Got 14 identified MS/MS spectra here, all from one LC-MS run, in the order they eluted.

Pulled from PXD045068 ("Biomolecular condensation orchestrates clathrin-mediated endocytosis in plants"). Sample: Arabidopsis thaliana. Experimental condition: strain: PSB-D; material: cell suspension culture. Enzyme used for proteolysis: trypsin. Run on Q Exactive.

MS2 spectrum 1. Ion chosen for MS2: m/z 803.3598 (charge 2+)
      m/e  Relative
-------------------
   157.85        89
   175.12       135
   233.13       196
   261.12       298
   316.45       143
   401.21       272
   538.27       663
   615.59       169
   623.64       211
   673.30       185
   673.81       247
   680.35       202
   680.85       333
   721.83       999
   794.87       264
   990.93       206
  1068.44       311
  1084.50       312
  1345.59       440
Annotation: y1 = 175.12, y3 = 401.21, y4 = 538.27, y10 = 1084.50, y13 = 1345.59, y13(2+) = 673.30, y14(2+) = 721.83, b2 = 261.12, b11 = 1068.44, a2 = 233.13
Sequence: YPSSSSASSVDHPER
Reliability: fairly confident
Theoretical neutral mass: 1604.7067 Da

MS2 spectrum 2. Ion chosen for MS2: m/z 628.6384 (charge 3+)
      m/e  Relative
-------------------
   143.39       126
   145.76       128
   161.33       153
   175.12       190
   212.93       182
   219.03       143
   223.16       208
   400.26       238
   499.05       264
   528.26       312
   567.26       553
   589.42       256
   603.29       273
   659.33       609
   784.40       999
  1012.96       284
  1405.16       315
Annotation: y1 = 175.12, y3 = 400.26, y7 = 784.40, y12(2+) = 659.33, y14(3+) = 528.26, b5 = 567.26
Sequence: SDVHQPDALHPDGDKPR
Reliability: fairly confident
Theoretical neutral mass: 1882.8922 Da

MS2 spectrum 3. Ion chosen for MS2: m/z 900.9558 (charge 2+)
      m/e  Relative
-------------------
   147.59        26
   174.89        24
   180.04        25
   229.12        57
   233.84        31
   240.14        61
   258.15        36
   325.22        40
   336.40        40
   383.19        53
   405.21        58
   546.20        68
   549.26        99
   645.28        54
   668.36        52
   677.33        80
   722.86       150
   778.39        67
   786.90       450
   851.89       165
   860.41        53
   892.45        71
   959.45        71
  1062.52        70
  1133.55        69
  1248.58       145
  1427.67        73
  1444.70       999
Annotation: y4 = 405.21, y6 = 549.26, y7 = 677.33, y11 = 1062.52, y12 = 1133.55, y13 = 1248.58, y15 = 1444.70, y15(2+) = 722.86, y16(2+) = 786.90, b2 = 229.12, b6 = 668.36, y15-NH3 = 1427.67, y16-NH3(2+) = 778.39, precursor-NH3(2+) = 892.45, int. EK-H2O = 240.14, int. EK = 258.15, int. KPV = 325.22, int. PVDA = 383.19
Sequence: VEKPVDASANIQGSSNGK
Reliability: fairly confident
Theoretical neutral mass: 1799.9014 Da

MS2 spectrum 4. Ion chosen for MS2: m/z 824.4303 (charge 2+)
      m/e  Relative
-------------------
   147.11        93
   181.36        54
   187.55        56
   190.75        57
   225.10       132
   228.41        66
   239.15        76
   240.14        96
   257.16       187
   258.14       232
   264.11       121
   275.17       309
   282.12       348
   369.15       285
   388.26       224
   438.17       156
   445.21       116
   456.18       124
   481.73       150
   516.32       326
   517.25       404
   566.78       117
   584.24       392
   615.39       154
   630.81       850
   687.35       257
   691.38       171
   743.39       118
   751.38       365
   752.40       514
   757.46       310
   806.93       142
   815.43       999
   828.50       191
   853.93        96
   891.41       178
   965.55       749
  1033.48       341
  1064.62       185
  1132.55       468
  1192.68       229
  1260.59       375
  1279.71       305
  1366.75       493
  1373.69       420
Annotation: y1 = 147.11, y2 = 275.17, y3 = 388.26, y4 = 516.32, y5 = 615.39, y7 = 757.46, y8 = 828.50, y9 = 965.55, y10 = 1064.62, y12 = 1192.68, y13 = 1279.71, y14 = 1366.75, y15(2+) = 752.40, b3 = 282.12, b4 = 369.15, b5 = 456.18, b7 = 584.24, b10 = 891.41, b11(2+) = 481.73, b12 = 1033.48, b12(2+) = 517.25, b13 = 1132.55, b13(2+) = 566.78, b14 = 1260.59, b14(2+) = 630.81, b15 = 1373.69, b15(2+) = 687.35, b16(2+) = 751.38, y2-H2O = 257.16, y2-NH3 = 258.14, y15-H2O(2+) = 743.39, b3-H2O = 264.11, b5-H2O = 438.17, precursor-H2O(2+) = 815.43, int. HS = 225.10
Sequence: SGHSSGAVHAAAVQIQK
Reliability: confident
Theoretical neutral mass: 1646.8489 Da

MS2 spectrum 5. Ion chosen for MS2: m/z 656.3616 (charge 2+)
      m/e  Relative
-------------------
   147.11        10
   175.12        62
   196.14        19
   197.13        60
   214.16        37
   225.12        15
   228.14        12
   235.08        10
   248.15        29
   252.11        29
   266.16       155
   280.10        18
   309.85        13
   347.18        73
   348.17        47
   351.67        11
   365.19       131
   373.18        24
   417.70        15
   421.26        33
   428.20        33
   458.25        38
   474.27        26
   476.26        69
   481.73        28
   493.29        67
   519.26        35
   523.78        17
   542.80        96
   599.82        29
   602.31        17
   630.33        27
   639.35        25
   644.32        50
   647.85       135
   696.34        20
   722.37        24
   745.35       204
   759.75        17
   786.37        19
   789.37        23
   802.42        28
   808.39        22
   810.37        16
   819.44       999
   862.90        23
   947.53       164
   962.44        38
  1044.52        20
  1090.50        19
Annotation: y1 = 175.12, y3 = 421.26, y6 = 722.37, y7 = 819.44, y8 = 947.53, y8(2+) = 474.27, y9(2+) = 542.80, y10(2+) = 599.82, b2 = 228.14, b3 = 365.19, b4 = 493.29, y7-NH3 = 802.42, b3-H2O = 347.18, b3-NH3 = 348.17, b4-NH3 = 476.26, precursor-NH3(2+) = 647.85, int. NH = 252.11, int. HK = 266.16
Sequence: LNHKPTAEFVR
Reliability: confident
Theoretical neutral mass: 1310.7095 Da

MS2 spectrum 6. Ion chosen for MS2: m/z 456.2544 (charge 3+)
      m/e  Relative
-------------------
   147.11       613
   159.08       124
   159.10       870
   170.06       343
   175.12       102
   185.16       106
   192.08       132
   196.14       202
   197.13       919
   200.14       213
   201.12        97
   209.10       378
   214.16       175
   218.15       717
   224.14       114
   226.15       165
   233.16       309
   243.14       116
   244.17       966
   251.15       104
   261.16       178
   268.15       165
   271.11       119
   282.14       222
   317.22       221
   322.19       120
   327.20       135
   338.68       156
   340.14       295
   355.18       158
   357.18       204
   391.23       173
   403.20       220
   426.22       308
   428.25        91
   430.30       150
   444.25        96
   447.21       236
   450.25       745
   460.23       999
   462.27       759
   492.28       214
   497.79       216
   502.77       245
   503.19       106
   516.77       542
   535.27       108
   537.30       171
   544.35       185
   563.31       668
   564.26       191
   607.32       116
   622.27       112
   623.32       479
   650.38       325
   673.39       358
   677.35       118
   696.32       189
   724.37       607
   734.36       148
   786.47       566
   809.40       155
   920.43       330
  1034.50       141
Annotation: y1 = 147.11, y2 = 218.15, y3 = 317.22, y4 = 430.30, y5 = 544.35, y6 = 673.39, y7 = 786.47, y8(2+) = 462.27, y9(2+) = 497.79, y10(2+) = 563.31, y2-H2O = 200.14, y2-NH3 = 201.12, b2-H2O = 224.14, b3-H2O = 355.18, b4-H2O = 426.22, b5-NH3 = 564.26, b5-H2O(2+) = 282.14, b6-NH3 = 677.35, b6-H2O(2+) = 338.68, b7-H2O(2+) = 403.20, b8-NH3 = 920.43, b8-H2O(2+) = 460.23, b9-H2O(2+) = 516.77, a2 = 214.16, precursor-H2O(3+) = 450.25, int. AH = 209.10, int. LE = 243.14, int. HL = 251.15, int. AHL = 322.19, int. NLV = 327.20, int. MAH = 340.14, int. LEN = 357.18
Sequence: QLMAHLENLVAK
Reliability: confident
Theoretical neutral mass: 1365.7439 Da
Probably mixed in: WTMTFPK [z=2] - y2 = 244.17, y3 = 391.23, y4 = 492.28, y5 = 623.32, y6 = 724.37

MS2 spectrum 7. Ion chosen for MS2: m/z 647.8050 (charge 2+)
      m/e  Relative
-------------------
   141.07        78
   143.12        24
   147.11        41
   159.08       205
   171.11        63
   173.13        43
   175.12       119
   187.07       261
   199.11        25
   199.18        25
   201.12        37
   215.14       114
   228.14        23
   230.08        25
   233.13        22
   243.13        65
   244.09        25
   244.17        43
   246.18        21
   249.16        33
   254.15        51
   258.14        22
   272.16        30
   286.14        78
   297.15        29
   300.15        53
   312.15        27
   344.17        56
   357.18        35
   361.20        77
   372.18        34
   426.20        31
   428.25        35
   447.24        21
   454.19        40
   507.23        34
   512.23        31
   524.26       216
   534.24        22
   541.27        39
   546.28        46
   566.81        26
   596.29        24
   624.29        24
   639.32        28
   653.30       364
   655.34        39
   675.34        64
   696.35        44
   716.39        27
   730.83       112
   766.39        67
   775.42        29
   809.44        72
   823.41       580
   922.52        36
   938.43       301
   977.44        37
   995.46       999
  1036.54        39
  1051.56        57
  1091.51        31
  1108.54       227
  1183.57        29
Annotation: y1 = 175.12, y2 = 361.20, y3 = 524.26, y4 = 653.30, y5 = 766.39, y6 = 823.41, y7 = 938.43, y8 = 995.46, y9 = 1108.54, b2 = 187.07, b3 = 300.15, b4 = 357.18, y2-NH3 = 344.17, y3-NH3 = 507.23, y8-H2O = 977.44, y9-NH3 = 1091.51, b5-H2O = 454.19, a3 = 272.16, int. LG-CO = 143.12, int. LG = 171.11, int. EL-CO = 215.14, int. GDG = 230.08, int. EL = 243.13, int. LGD = 286.14
Sequence: GELGDGIEYWR
Reliability: confident
Theoretical neutral mass: 1293.5990 Da

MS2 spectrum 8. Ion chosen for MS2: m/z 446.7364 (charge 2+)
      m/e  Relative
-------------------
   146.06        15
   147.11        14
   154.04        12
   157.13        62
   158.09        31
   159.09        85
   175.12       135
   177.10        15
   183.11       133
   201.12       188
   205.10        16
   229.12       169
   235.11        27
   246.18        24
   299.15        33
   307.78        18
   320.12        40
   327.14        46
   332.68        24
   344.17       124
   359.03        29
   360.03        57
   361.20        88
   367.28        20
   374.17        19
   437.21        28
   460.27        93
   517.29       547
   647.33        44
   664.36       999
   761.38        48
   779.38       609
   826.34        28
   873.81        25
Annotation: y1 = 175.12, y2 = 361.20, y3 = 460.27, y4 = 517.29, y5 = 664.36, y5(2+) = 332.68, y6 = 779.38, b2 = 229.12, y1-NH3 = 158.09, y2-NH3 = 344.17, y5-NH3 = 647.33, y6-H2O = 761.38, a2 = 201.12, int. FG-CO = 177.10, int. FG = 205.10, int. DFG = 320.12, Imm-W = 159.09
Sequence: LDFGVWR
Reliability: confident
Theoretical neutral mass: 891.4603 Da

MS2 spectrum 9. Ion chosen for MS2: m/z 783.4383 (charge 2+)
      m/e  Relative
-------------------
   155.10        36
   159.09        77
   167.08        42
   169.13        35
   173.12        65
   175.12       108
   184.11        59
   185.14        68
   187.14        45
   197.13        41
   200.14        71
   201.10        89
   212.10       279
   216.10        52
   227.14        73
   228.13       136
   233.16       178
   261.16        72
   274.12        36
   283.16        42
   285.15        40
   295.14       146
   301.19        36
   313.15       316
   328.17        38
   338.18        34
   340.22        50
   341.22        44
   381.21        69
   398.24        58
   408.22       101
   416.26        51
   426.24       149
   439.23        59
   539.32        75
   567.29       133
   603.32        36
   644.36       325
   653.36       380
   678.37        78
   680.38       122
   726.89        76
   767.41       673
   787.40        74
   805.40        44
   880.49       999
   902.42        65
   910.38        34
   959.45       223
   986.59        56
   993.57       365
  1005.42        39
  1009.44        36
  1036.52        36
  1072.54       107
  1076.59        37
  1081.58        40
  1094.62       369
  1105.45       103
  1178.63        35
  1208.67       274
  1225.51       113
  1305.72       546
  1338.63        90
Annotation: y1 = 175.12, y2 = 338.18, y3 = 439.23, y4 = 567.29, y5 = 680.38, y6 = 767.41, y7 = 880.49, y8 = 993.57, y9 = 1094.62, y10 = 1208.67, y11 = 1305.72, y11(2+) = 653.36, y12(2+) = 726.89, b2 = 261.16, y11-H2O(2+) = 644.36, a2 = 233.16, int. PN-CO = 184.11, int. PN = 212.10, int. NT = 216.10, int. PNT-H2O = 295.14, int. PNT = 313.15, int. PNTI = 426.24, int. PNTII = 539.32
Sequence: LFPNTIISIQTYR
Reliability: confident
Theoretical neutral mass: 1564.8613 Da

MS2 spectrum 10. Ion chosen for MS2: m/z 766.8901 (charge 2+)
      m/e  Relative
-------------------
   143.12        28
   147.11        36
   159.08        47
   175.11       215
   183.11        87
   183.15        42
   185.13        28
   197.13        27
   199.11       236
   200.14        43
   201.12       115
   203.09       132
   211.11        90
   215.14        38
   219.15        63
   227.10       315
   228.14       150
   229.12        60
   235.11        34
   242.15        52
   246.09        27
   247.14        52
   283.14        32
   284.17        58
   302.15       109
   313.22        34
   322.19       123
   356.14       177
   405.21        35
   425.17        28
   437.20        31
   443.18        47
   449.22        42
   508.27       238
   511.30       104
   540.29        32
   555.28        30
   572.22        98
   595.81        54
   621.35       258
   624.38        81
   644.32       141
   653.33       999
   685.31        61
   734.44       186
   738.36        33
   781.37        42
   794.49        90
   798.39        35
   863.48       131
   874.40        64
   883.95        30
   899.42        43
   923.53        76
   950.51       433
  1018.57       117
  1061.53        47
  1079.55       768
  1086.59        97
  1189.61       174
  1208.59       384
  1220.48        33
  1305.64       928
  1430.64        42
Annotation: y2 = 322.19, y3 = 508.27, y4 = 621.35, y5 = 734.44, y6 = 863.48, y7 = 950.51, y8 = 1079.55, y9 = 1208.59, y10 = 1305.64, y10(2+) = 653.33, b2 = 228.14, y8-H2O = 1061.53, y10-H2O(2+) = 644.32, b2-NH3 = 211.11, b4-NH3 = 437.20, a2 = 200.14, int. PE-CO = 199.11, int. PE = 227.10, int. PEE = 356.14, int. PEES = 443.18, int. PEESE = 572.22, int. PEESEI = 685.31
Sequence: LNPEESEILWFR
Reliability: confident
Theoretical neutral mass: 1531.7671 Da
Probably mixed in: MAVFVGESGDTDYEGLLGGLHK [z=3] - y1 = 147.11, b2 = 203.09, y2 = 284.17, b3 = 302.15, b4 = 449.22, y5 = 511.30, y6 = 624.38, y8 = 794.49, y9 = 923.53, y10 = 1086.59

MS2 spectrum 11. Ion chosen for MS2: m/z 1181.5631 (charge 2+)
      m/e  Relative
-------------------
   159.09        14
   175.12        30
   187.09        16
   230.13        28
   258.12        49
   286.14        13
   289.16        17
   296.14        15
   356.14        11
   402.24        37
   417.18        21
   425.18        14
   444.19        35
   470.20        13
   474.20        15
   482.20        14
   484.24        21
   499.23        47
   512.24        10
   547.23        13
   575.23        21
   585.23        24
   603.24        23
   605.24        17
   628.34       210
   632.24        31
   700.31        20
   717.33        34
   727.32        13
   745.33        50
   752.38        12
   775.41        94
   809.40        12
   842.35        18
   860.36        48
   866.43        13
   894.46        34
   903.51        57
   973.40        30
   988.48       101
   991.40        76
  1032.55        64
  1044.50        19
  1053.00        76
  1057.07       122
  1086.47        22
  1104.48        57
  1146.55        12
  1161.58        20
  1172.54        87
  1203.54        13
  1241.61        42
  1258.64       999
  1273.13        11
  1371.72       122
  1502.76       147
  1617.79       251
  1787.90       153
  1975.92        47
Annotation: y1 = 175.12, y2 = 289.16, y3 = 402.24, y5 = 628.34, y6 = 775.41, y7 = 903.51, y8 = 1032.55, y9 = 1161.58, y10 = 1258.64, y11 = 1371.72, y12 = 1502.76, y13 = 1617.79, y13(2+) = 809.40, y15 = 1787.90, y15(2+) = 894.46, y17(2+) = 988.48, y18(2+) = 1053.00, b2 = 258.12, b4 = 444.19, b5 = 575.23, b6 = 632.24, b7 = 745.33, b8 = 860.36, b9 = 991.40, b10 = 1104.48, y10-NH3 = 1241.61, y18-NH3(2+) = 1044.50, b7-H2O = 727.32, b8-H2O = 842.35, b9-H2O = 973.40, b10-H2O = 1086.47, a2 = 230.13, precursor-H2O(2+) = 1172.54, int. GID = 286.14, int. MGID = 417.18, int. PEEK = 484.24, Imm-W = 159.09
Sequence: AWEGMGIDMIPEEKFPELNR
Reliability: confident
Theoretical neutral mass: 2361.1133 Da

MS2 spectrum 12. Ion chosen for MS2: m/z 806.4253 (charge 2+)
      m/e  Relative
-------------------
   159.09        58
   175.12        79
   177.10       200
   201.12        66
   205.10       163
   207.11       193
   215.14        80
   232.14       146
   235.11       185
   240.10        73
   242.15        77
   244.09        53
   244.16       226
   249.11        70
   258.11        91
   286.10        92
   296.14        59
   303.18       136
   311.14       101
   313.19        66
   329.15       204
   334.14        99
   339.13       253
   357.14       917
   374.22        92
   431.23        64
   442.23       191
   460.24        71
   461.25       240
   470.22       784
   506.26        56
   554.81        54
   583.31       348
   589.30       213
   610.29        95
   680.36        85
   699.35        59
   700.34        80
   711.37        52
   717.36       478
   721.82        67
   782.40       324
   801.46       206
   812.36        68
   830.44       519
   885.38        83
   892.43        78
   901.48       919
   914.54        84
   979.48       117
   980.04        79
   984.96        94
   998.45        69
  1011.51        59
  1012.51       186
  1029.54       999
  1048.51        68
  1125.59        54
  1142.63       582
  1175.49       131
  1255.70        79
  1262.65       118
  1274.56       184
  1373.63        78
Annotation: y1 = 175.12, y2 = 232.14, y3 = 303.18, y4 = 374.22, y5 = 461.25, y6 = 589.30, y7 = 717.36, y8 = 830.44, y9 = 901.48, y10 = 1029.54, y11 = 1142.63, y12 = 1255.70, b3 = 286.10, b4 = 357.14, b5 = 470.22, b6 = 583.31, b7 = 711.37, b8 = 782.40, y7-H2O = 699.35, y7-NH3 = 700.34, y10-NH3 = 1012.51, y10-H2O(2+) = 506.26, y11-NH3 = 1125.59, b4-H2O = 339.13, a3 = 258.11, a4 = 329.15, a5 = 442.23, int. LQ = 242.15, int. LQA = 313.19
Sequence: (pyro)-QSSALLQALQQSAAGR
Reliability: confident
Theoretical neutral mass: 1610.8376 Da

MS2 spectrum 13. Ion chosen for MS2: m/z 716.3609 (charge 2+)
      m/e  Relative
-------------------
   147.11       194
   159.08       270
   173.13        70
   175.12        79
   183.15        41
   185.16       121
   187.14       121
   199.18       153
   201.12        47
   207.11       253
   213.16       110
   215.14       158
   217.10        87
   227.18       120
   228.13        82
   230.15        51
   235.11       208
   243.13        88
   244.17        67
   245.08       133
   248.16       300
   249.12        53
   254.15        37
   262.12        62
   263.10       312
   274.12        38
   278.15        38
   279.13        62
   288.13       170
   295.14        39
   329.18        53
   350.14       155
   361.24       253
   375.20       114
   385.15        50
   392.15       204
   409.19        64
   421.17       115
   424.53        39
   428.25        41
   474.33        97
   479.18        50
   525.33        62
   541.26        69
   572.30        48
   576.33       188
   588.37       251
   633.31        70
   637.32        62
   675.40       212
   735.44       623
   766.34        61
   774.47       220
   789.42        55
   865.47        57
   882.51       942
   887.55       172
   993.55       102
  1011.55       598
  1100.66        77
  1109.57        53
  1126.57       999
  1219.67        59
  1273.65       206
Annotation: y1 = 147.11, y2 = 248.16, y3 = 361.24, y4 = 474.33, y5 = 588.37, y6 = 735.44, y7 = 882.51, y8 = 1011.55, y9 = 1126.57, y10 = 1273.65, y10(2+) = 637.32, b2 = 159.08, b4 = 421.17, y2-H2O = 230.15, y7-NH3 = 865.47, y8-H2O = 993.55, b3-H2O = 288.13, a3 = 278.15, int. LT-CO = 187.14, int. LL-CO = 199.18, int. SF-CO = 207.11, int. LT = 215.14, int. SF-H2O = 217.10, int. LL = 227.18, int. NL = 228.13, int. SF = 235.11, int. DE = 245.08, int. FN = 262.12, int. FD = 263.10, int. FF = 295.14, int. SFD = 350.14, int. FNL = 375.20, int. FDE = 392.15, int. FFN = 409.19
Sequence: ASFDEFFNLLTK
Reliability: confident
Theoretical neutral mass: 1430.7082 Da

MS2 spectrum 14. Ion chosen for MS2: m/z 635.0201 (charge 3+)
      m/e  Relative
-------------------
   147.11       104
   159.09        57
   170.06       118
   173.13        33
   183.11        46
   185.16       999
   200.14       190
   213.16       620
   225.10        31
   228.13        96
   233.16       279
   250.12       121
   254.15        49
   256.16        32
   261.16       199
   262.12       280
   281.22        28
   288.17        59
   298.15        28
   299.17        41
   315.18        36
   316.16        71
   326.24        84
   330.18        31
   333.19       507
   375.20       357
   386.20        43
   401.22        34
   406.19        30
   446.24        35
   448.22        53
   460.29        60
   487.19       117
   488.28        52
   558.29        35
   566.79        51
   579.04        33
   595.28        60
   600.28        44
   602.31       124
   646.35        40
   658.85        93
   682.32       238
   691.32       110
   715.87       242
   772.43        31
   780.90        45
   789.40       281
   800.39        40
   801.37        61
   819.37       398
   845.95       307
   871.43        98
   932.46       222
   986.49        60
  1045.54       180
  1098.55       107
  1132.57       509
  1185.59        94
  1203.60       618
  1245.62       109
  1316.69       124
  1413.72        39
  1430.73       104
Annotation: y1 = 147.11, y2 = 333.19, y3 = 448.22, y4 = 595.28, y5 = 682.32, y6 = 819.37, y7 = 932.46, y8 = 1045.54, y9 = 1132.57, y9(2+) = 566.79, y10 = 1203.60, y10(2+) = 602.31, y11 = 1316.69, y11(2+) = 658.85, y12 = 1430.73, y12(2+) = 715.87, y13(2+) = 789.40, y14(2+) = 845.95, b2 = 213.16, b3 = 326.24, y2-NH3 = 316.16, y10-H2O = 1185.59, y12-NH3 = 1413.72, a2 = 185.16, int. NI-CO = 200.14, int. HS = 225.10, int. NI = 228.13, int. LF-CO = 233.16, int. LF = 261.16, int. FN = 262.12, int. NIA = 299.17, int. LFN = 375.20, int. NIAS = 386.20, int. FNIA = 446.24, int. HSFD = 487.19, int. LFNI = 488.28, Imm-W = 159.09
Sequence: LVLFNIASLLHSFDWK
Reliability: confident
Theoretical neutral mass: 1902.0404 Da